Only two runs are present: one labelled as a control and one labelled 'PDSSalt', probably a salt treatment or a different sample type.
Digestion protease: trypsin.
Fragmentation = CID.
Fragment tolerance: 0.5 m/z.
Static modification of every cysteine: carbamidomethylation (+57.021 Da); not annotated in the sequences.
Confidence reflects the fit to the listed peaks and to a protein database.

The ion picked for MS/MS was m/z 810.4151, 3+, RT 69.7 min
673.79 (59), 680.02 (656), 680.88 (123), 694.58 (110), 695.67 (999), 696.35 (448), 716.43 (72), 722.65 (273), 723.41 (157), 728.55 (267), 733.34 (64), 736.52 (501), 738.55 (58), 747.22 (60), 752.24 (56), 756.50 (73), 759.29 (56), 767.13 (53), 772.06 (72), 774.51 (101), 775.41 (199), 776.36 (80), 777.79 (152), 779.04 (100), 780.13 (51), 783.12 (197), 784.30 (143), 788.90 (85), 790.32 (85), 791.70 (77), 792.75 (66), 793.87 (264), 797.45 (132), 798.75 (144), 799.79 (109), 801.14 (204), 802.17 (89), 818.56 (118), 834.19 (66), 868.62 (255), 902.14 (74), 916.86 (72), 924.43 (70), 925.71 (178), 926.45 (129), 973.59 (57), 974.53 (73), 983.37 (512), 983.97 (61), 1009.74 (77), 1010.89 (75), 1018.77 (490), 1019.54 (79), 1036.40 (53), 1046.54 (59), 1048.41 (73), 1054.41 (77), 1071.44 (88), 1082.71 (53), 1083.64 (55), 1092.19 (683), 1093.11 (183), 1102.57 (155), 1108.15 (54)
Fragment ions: 818.56 y7+ | 680.02 y12++ | 736.52 y13++ +L | 926.45 y16++ +DTY | 983.37 y17++ +N | 1018.77 y18++ +A | 1092.19 y19++ +F | 1071.44 b9+ | 868.62 y15++ or b16-H2O++
Interpretation: VFFANDTYLPSQMPAALKPYR
Confidence: confident
Mods: none
Mass error: -0.6 ppm
Precursor neutral mass: 2428.223 Da